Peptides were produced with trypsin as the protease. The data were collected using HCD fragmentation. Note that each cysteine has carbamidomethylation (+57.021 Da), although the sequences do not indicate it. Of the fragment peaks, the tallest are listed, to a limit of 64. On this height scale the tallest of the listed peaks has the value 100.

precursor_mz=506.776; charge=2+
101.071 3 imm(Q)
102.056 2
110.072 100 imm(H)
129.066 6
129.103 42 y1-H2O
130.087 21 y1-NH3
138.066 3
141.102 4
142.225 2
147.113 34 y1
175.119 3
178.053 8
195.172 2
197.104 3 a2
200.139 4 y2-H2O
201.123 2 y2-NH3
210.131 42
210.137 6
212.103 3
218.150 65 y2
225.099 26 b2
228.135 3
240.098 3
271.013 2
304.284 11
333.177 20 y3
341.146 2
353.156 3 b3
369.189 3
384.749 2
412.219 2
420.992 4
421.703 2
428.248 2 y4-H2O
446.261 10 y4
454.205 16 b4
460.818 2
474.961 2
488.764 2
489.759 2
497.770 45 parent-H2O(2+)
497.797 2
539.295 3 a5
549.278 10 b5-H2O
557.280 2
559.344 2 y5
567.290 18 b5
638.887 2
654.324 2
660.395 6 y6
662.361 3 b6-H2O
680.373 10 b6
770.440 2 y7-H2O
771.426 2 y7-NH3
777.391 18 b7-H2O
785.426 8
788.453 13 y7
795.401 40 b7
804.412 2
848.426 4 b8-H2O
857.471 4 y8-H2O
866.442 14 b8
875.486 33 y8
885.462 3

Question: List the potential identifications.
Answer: HSQTILN[Deamidated]AK
Match confidence: 99%
Could also be: nothing close

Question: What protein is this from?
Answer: E3 ubiquitin-protein ligase Arkadia (RNF111, Q6ZNA4), residues 165 to 173.

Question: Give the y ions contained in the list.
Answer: y1, y2, y3, y4, y5, y6, y7 and y8.

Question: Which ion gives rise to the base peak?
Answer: At m/z 110.072: imm(H), corresponding to the immonium ion of histidine.